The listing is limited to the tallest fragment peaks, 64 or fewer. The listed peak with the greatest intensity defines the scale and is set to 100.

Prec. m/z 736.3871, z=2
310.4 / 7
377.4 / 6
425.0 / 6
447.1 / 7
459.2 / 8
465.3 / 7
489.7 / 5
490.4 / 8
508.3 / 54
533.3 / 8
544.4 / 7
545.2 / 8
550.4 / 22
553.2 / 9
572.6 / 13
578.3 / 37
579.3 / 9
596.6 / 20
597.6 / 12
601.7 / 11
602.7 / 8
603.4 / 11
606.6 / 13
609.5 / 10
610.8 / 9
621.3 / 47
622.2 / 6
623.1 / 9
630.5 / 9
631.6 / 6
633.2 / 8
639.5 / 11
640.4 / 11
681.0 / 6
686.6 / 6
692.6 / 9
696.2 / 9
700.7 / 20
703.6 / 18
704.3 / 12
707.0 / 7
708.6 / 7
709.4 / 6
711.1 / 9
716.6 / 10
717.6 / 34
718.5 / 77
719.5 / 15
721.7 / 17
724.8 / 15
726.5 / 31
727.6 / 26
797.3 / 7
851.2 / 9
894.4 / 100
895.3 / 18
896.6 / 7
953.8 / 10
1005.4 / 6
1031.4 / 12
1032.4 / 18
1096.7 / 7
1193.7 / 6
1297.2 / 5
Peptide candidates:
  VLDIHPEEVHQR (firm, 99%)
Modified residues: none
Precursor mass error: +1.2 ppm
Cleavages seen: 5 of 11
Source protein: fructose-bisphosphatase (KP509_07G060400, A0A8T2UI92)
Location: 391-402
Protein's organism: Ceratopteris richardii
Measured neutral mass: 1470.760 Da
Matched peaks:
797.3,y6
894.4,y7
1031.4,y8
630.5,y10²⁺
578.3,b5
1032.4,b9
621.3,y10-H2O²⁺
550.4,a5
579.3,b5 iso1
895.3,y7 iso1

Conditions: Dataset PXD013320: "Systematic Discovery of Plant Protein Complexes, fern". Sample origin: Ceratopteris richardii. Conditions of this sample: run type: fraction series; material: frond extract; extract: native extract, size exclusion chromatography. Digestion enzyme: trypsin. The mass spectrometer was Orbitrap Fusion. Fragment tolerance: 0.5 m/z.